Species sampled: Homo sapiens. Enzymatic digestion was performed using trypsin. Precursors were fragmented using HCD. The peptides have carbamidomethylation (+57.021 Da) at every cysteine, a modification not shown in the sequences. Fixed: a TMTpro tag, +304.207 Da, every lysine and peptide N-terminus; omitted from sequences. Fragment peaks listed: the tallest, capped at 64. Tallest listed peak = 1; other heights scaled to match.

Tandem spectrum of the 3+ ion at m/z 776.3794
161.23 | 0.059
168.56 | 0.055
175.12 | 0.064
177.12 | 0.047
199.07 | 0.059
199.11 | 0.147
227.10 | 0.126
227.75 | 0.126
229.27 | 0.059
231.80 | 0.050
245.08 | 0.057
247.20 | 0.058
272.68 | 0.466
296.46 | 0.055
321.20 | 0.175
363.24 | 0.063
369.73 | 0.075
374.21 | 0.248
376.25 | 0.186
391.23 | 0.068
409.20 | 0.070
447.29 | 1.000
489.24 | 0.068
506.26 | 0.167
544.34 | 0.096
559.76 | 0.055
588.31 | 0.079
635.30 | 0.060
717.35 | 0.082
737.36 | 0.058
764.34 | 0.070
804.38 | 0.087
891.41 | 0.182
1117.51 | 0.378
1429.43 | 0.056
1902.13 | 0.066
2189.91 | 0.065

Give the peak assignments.
175.12 is y(1), 374.21 is y(4), 489.24 is y(5), 588.31 is y(6), 717.35 is y(7), 804.38 is y(8), 891.41 is y(9), 1117.51 is y(11), 376.25 is b(1), 447.29 is b(2), 544.34 is b(3), 199.11 is EP-28 internal, 227.10 is EP internal, 245.08 is DE internal, 391.23 is PPPV internal, 409.20 is PPVD internal, 506.26 is PPPVD internal, 635.30 is PPPVDE internal

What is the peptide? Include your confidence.
AAPPPVDEEPESSEVDAAGR
Posterior probability: 99%

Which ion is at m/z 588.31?
m/z 588.31 is y(6): the last 6 residues (VDAAGR), charge 1+.

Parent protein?
Cytospin-B (SPECC1, Q5M775), residues 781 to 800.

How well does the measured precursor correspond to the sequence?
Against the calculated m/z of 776.3823, the error is -3.7 ppm.

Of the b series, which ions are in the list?
b1, b2 and b3.